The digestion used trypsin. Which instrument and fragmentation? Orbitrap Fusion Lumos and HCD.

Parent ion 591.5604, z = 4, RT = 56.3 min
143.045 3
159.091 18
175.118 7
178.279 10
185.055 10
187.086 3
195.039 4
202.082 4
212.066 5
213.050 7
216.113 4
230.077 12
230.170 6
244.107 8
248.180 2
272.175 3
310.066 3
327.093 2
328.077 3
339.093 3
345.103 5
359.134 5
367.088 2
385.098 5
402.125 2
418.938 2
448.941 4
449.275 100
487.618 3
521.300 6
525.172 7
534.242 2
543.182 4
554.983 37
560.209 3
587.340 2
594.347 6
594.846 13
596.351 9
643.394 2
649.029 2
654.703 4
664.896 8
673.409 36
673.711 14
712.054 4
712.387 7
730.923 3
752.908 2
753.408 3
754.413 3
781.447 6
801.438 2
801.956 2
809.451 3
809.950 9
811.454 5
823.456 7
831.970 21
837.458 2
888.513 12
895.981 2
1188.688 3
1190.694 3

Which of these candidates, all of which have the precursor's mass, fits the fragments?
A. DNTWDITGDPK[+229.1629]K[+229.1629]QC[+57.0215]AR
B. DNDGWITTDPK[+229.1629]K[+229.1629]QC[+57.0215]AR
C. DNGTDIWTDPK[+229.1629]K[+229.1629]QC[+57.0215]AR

B fits best.

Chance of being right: 0.99
Ion assignments:
y7+++ 449.275
y10+++ 554.983
y7++ 673.409
y10++ 831.970
imm(W) 159.091
y13+++ 673.711
b2 230.077
y11++ 888.513
y7-NH3++ 664.896
int(GW) 244.107
y14+++ 13C 712.387
b2-NH3 213.050
y1 175.118
y10-NH3++ 823.456
y9+++ 521.300
cleaved tag 230.170
y9++ 781.447
b4-NH3 385.098
int(DGW) 359.134
b3 345.103
b2-H2O 212.066
y12+++ 654.703
a2 202.082
int(GW-CO) 216.113
y14+++ 712.054
b3-NH3 328.077
y8+++ 487.618
y8++ 730.923
b4 402.125
b3-H2O 327.093
y4 534.242